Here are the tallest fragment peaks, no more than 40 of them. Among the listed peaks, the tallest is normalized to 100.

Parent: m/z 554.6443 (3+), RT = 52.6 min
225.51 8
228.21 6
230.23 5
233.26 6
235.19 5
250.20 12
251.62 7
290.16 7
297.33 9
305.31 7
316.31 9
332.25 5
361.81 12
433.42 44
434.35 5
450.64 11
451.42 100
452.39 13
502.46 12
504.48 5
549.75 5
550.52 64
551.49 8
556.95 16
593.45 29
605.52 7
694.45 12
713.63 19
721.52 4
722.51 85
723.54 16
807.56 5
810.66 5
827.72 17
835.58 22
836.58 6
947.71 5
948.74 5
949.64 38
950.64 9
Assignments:
y1+ +K[TMTpro] 451.42
y2+ +V 550.52
y3+ +Y 713.63
y4+ +N 827.72
b1+ +[TMTpro]-Q 433.42
b2+ +C[Carbamidomethyl] 593.45
b2++ 297.33
b3+ +E 722.51
b3++ 361.81
b4+ +I 835.58
b5+ +N 949.64
b6++ +Y 556.95
y4-NH3+ 810.66
a3+ 694.45
b1+ iso1 434.35
y1+ iso1 452.39
y2+ iso1 551.49
b3+ iso1 723.54
b4+ iso1 836.58
b5+ iso1 950.64
Shortlist:
- [TMTpro]-QC[Carbamidomethyl]EINYVK[TMTpro] (99%)
PTMs: a TMTpro tag on the N-terminus, carbamidomethylation on C2 and a TMTpro tag on K8
Molecular formula: C61[13C]14H122N14[15N]4O21S
Calculated monoisotopic mass: 1660.9104 Da
Error: +0.4 ppm
Intensity explained: 80%
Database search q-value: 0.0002
From protein: Protein FRG1 (FRG1, Q14331)
Protein's organism: Homo sapiens
Stretches of unproven order: none

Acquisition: The material is from Homo sapiens. Proteins were digested with trypsin. Peptides were fragmented with HCD and the spectra were recorded on Orbitrap Eclipse. Fragment m/z values are accurate only to about 0.5.